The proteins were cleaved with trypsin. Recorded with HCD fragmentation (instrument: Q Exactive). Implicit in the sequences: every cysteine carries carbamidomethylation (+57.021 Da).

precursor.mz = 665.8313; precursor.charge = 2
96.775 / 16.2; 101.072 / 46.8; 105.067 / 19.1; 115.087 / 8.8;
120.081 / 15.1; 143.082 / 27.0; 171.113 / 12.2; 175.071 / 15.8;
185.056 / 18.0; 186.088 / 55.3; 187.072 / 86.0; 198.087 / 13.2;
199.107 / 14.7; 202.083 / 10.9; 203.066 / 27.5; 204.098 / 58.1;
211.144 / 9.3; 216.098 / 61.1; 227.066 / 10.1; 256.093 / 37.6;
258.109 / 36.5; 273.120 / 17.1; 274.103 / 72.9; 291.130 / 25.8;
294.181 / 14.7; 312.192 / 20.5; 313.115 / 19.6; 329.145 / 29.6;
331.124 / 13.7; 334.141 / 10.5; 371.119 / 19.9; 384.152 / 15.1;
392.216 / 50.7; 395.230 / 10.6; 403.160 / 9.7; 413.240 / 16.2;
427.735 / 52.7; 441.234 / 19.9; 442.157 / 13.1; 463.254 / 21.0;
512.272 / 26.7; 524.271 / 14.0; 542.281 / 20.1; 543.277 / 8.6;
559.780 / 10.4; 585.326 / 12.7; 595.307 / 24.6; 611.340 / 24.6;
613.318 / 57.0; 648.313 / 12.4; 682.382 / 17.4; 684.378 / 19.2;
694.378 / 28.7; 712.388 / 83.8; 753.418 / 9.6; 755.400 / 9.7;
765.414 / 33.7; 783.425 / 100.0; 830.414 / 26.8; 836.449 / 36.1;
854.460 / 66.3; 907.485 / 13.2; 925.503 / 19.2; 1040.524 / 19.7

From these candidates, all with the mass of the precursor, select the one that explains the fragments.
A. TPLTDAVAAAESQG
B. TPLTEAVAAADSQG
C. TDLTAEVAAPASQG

B (TPLTEAVAAADSQG). b and y ions with a match: 6 for A, 12 for B and 3 for C.

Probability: 99%
Peak labels:
y2: 204.098
y3: 291.130
b2: 199.107
b3: 312.192
b4: 413.240
b5: 542.281
b6: 613.318
b7: 712.388
b8: 783.425
b9: 854.460
b10: 925.503
b11: 1040.524
y2-18: 186.088
y2-17: 187.072
y3-18: 273.120
y3-17: 274.103
b3-18: 294.181
b4-18: 395.230
b5-18: 524.271
b6-18: 595.307
b7-18: 694.378
b8-18: 765.414
b9-18: 836.449
b10-18: 907.485
a2: 171.113
a6: 585.326
internal AA-28: 115.087
internal AA: 143.082
internal DS-28: 175.071
internal DS-18: 185.056
internal SQ-18: 198.087
internal DS: 203.066
internal PL: 211.144
internal SQ: 216.098
internal AAD: 258.109
internal DSQ-18: 313.115
internal AAAD: 329.145
internal DSQ: 331.124
internal PLTE: 441.234
internal PLTEA: 512.272
internal PLTEAV: 611.340
immonium Q: 101.072